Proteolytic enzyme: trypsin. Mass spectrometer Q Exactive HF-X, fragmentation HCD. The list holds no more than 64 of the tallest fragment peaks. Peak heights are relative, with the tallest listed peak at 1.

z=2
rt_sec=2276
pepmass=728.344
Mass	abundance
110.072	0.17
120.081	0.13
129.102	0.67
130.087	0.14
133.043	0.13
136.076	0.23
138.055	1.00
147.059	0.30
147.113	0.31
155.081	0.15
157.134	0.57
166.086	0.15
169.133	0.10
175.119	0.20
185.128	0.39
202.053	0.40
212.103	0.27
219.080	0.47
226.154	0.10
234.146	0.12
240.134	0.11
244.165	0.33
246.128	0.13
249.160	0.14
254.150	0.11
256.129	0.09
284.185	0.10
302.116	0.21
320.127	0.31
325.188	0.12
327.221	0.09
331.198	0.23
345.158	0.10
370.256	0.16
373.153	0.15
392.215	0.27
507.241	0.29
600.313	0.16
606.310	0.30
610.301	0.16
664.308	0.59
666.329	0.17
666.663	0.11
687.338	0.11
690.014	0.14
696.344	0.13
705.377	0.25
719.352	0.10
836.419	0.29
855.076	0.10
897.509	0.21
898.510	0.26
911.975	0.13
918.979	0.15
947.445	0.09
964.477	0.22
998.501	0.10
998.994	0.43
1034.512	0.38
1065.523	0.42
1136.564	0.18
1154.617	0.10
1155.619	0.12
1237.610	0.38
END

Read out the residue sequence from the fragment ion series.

For the precursor at m/z 728.344 in charge state 2+, the neutral mass is 1454.673 Da.

y fragments, read from the C-terminus, starting with one water and one proton (19.018):
y1 147.113: +128.095 = K
y2 234.146: +87.033 = S
y4 392.215: +158.069 = possibly A + S, or G + T (order not shown)
y5 507.241: +115.026 = D
y6 606.310: +99.069 = V
y7 705.377: +99.067 = V
y8 836.419: +131.042 = M
y9 964.477: +128.058 = Q
y10 1065.523: +101.046 = T
y11 1136.564: +71.041 = A
y12 1237.610: +101.046 = T
Remaining mass between the last y ion and MH+: 218.07 = possibly A + M(+15.99), or M + S (order not shown)

b series, read from the N-terminus, starting from a proton (1.007):
b2 219.080: +218.073 = possibly A + M(+15.99), or M + S (order not shown)
b3 320.127: +101.047 = T

The steps fix [gap 218.073]TATQMVVD[gap 158.069]SK, where a mass stands for residues that they leave open.

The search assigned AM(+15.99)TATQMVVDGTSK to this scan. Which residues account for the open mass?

- AM(+15.99): calculated 218.073, observed 218.073
- GT: calculated 158.069, observed 158.069
Total: 1454.675 Da calculated, 1454.673 Da from the precursor.

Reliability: 0.99
Explained peaks:
129.102: y1-H2O
219.080: b2
1065.523: y10
1237.610: y12
320.127: b3
147.113: y1
606.310: y6
507.241: y5
836.419: y8
392.215: y4
705.377: y7
964.477: y9
302.116: b3-H2O
1136.564: y11
610.301: y12-H2O²⁺
155.081: b2-CH4SO
373.153: b4-H2O
130.087: y1-NH3
696.344: precursor-CH4SO²⁺
234.146: y2
256.129: b3-CH4SO
947.445: y9-NH3